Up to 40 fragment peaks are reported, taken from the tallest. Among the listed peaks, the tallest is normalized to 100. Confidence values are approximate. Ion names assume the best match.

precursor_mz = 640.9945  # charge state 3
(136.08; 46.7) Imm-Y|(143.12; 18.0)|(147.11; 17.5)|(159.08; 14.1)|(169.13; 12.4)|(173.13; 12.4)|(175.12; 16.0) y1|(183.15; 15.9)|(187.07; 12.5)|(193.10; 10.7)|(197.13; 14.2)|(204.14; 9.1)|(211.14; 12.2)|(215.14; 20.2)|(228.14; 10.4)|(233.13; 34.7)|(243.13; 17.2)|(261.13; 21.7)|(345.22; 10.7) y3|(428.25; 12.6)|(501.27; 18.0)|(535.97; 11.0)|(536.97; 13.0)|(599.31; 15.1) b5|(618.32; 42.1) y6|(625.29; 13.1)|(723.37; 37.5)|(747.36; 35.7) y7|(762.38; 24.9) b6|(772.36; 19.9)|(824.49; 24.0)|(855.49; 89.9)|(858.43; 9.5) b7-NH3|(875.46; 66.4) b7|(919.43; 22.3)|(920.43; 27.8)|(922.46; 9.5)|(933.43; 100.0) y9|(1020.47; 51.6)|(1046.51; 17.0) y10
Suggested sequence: KQDNLYLIGEEGSEGLR [99%]
PTMs: none
Error: +1.5 ppm
Intensity explained: 39%
Backbone bonds with an ion: 8 of 16
From protein: GspD-like type II secretion system secretin protein (Fjoh_0618, A5FMB4)
Residues: 310-326

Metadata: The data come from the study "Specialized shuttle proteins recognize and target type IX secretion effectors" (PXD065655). Origin (species): Flavobacterium johnsoniae. Conditions of this sample: strain: CJ1827 (streptomycin-resistant derivative of ATCC 17061); material: cell lysate; medium: Casitone Yeast Extract (CYE); extract: anti-GFP co-immunoprecipitation after DSSO cross-linking. The proteins had been digested by trypsin. Tandem mass spectra were obtained on Q Exactive Plus. Note that fragments of known charge are reported as if singly charged.